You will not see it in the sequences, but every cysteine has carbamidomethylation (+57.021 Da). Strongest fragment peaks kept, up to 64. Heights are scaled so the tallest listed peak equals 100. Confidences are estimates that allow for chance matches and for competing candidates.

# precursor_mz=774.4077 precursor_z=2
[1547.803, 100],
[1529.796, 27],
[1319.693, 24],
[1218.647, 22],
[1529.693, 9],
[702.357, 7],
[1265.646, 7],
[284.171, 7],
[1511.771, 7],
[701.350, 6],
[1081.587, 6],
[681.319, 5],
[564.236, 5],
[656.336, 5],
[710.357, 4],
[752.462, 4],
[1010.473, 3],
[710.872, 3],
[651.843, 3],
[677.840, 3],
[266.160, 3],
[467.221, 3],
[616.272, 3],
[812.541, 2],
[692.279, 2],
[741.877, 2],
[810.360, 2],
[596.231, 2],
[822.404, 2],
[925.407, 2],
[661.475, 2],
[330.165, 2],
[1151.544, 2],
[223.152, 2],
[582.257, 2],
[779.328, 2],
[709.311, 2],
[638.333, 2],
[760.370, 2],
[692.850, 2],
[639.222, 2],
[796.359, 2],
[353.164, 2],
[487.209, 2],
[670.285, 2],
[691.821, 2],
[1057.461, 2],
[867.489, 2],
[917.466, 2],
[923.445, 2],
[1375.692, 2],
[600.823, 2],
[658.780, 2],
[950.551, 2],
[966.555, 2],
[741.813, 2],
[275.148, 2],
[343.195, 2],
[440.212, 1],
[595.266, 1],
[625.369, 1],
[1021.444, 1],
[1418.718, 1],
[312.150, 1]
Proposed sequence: EVTHDVDEILIHK [confident]
Modifications: none | Precursor error: +1.1 ppm | Intensity explained: 60% | Precursor neutral mass: 1546.801 Da | Order not shown by the fragments: E1-V2
Annotation:
ion	m/z
y2-H2O	266.160
y2	284.171
b3-H2O	312.150
b3	330.165
b4	467.221
b5-H2O	564.236
b5	582.257
y10-H2O++	600.823
y11-NH3++	651.843
b6	681.319
b12++	701.350
y6	752.462
b7	796.359
y7	867.489
b8	925.407
y8	966.555
y9	1081.587
b10	1151.544
y10	1218.647
y11	1319.693
p	1547.803

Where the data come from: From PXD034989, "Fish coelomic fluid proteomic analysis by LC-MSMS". Digested with trypsin. Tandem mass spectra were obtained on timsTOF Pro.